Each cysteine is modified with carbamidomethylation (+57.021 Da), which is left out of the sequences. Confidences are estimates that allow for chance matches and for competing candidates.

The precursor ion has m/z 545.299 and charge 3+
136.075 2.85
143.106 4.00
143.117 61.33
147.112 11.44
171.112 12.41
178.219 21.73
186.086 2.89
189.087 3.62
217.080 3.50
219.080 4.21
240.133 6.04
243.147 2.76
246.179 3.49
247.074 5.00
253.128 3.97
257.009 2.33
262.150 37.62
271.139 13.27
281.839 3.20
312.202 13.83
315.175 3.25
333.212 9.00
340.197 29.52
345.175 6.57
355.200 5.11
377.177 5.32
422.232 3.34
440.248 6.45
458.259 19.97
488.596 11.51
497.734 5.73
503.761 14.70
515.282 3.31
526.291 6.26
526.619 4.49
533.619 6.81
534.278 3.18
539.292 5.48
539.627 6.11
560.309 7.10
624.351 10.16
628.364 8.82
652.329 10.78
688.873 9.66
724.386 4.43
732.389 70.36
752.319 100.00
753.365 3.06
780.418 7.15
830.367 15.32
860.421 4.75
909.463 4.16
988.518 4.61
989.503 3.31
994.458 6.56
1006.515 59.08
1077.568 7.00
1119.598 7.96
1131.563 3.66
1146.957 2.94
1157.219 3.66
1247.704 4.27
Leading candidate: GLSEKLPEKW(+3.99)ESVK - 0.90
Calculated monoisotopic mass: 1632.8723 Da; Explained intensity: 52%; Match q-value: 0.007; Protein: Ribosomal L1 domain-containing protein 1 (RSL1D1, O76021); Species: Homo sapiens; Measured neutral mass: 1632.875 Da
Ion assignments:
ion	m/z
a2	143.117
y1	147.112
b2	171.112
SE-CO internal	189.087
SE internal	217.080
b3-H2O	240.133
y2	246.179
y3	333.212
SEK internal	345.175
LSEK internal	458.259
y12(3+)	488.596
y8(2+)	503.761
b5	515.282
y13(3+)	526.291
parent-H2O(3+)	539.292
parent-NH3(3+)	539.627
y9(2+)	560.309
y10(2+)	624.351
b6	628.364
y5	652.329
y11(2+)	688.873
y12(2+)	732.389
y6	780.418
y7	909.463
y8	1006.515
y9	1119.598
y10	1247.704

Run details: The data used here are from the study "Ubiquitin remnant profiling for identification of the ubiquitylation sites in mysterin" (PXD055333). Derived from Homo sapiens. The sample: strain: HEK293T; material: cells; genotype: mysterin ATPase mutant (K2426A/K2775A) overexpression; extract: K-ε-GG ubiquitin remnant peptide enrichment. Peptides were generated by digestion with trypsin. Spectra from Orbitrap Fusion Lumos, fragmentation method HCD.